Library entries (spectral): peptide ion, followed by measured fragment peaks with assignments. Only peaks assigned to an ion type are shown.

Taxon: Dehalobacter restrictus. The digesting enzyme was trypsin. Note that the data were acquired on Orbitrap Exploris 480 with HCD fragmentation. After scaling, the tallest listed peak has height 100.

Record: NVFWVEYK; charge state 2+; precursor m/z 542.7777
mz[120.081] = 52.1 [Imm-F]
mz[129.102] = 23.5 [y1-H2O+]
mz[130.086] = 10.9 [y1-NH3+]
mz[136.076] = 19.5 [Imm-Y]
mz[147.113] = 20.8 [y1+]
mz[186.124] = 100.0 [a2+]
mz[201.123] = 16.0 [int(VE-CO)]
mz[214.119] = 19.2 [b2+]
mz[229.119] = 10.0 [int(VE)]
mz[310.176] = 29.9 [y2+]
mz[334.155] = 23.3 [int(FW)]
mz[421.209] = 15.0 [y3-H2O+]
mz[433.223] = 8.2 [int(VFW)]
mz[439.219] = 13.6 [y3+]
mz[538.287] = 21.4 [y4+]
mz[724.366] = 20.0 [y5+]
mz[871.435] = 29.3 [y6+]
mz[970.504] = 9.8 [y7+]
Probability: 0.99